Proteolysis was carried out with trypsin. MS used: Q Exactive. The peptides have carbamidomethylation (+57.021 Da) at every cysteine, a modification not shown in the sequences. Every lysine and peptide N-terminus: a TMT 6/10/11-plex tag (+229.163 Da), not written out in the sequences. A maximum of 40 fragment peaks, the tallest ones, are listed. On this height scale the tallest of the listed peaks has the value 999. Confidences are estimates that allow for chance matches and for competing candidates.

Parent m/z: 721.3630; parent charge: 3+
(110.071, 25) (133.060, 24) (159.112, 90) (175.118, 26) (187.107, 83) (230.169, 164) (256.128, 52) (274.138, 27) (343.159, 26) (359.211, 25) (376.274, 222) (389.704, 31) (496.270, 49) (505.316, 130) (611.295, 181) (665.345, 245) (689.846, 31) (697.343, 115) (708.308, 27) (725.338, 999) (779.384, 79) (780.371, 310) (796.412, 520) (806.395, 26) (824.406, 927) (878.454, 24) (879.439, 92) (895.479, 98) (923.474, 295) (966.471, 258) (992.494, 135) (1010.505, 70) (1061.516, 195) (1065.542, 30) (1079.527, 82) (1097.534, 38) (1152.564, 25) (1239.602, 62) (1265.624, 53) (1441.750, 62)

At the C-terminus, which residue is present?
The residue is lysine (K).

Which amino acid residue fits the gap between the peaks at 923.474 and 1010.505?
Delta = 87.031; match: serine (S) (residue mass 87.032).

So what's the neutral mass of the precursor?
2161.067 Da, which is the difference m/z − 1.00728 multiplied by 3.

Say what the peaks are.
376.274 -> y1; 505.316 -> y2; 665.345 -> y3; 780.371 -> y4; 879.439 -> y5; 966.471 -> y6; 1065.542 -> y7; 1152.564 -> y8; 1239.602 -> y9; 359.211 -> b1; 496.270 -> b2; 611.295 -> b3; 725.338 -> b4; 824.406 -> b5; 923.474 -> b6; 1010.505 -> b7; 1097.534 -> b8; 708.308 -> b4-17; 806.395 -> b5-18; 992.494 -> b7-18; 1079.527 -> b8-18; 1265.624 -> b10-18; 697.343 -> a4; 796.412 -> a5; 895.479 -> a6; 159.112 -> internal VS-28; 187.107 -> internal VS; 256.128 -> internal VSS-18; 274.138 -> internal VSS; 110.071 -> immonium H; 230.169 -> tag ion

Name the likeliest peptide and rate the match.
EHDNVVSSVSVDCEK (prob. 99%)

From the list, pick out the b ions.
b1, b2, b3, b4, b5, b6, b7 and b8.